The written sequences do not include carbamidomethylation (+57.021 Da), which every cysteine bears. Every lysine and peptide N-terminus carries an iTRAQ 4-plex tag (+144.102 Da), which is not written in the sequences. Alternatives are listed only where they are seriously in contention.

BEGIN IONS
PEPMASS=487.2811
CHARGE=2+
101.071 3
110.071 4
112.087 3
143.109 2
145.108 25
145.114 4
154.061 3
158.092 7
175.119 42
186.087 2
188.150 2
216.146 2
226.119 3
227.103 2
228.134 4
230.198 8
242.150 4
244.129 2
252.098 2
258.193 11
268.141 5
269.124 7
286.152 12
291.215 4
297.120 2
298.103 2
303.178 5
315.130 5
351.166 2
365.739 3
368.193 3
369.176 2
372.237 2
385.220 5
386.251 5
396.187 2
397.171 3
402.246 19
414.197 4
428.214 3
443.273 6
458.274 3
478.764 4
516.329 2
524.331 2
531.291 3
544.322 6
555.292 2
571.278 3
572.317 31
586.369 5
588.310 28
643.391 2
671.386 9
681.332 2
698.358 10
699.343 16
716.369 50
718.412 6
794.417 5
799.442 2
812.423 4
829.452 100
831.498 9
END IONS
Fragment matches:
101.07 immonium Q
112.09 immonium R-NH3
145.11 tag ion
158.09 y1-NH3
175.12 y1
186.09 int QG
228.13 int VQ
230.20 a1
258.19 b1
286.15 y2-NH3
297.12 int QGE-H2O
303.18 y2
315.13 int QGE
385.22 y3-NH3
386.25 b2
402.25 y3
414.20 int QGEV
443.27 b3
478.76 parent-NH3^2
531.29 y4
544.32 a4
555.29 b4-NH3
571.28 y5-NH3
572.32 b4
588.31 y5
643.39 a5
671.39 b5
698.36 y6-H2O
699.34 y6-NH3
716.37 y6
799.44 b6
First choice: LQGEVQR
Estimated probability: 99%
Next best: n/a
Modifications: only the fixed ones; Elemental formula: C38[13C]3H72N13[15N]O13; Calculated monoisotopic mass: 972.5474 Da; Precursor mass error: +0.2 ppm; Matched intensity: 62%; Backbone bonds with an ion: 6 of 6; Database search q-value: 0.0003; From protein: Vesicle-associated membrane protein-associated protein B (Vapb, Q9QY76); Position in protein: 176-182; Species: Mus musculus

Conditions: Sample origin: Mus musculus. Sample details: material: sperm; itraq mix: Cmtm4 knockout and wild type. The peptides come from proteins digested with trypsin. Spectrometer: Q Exactive.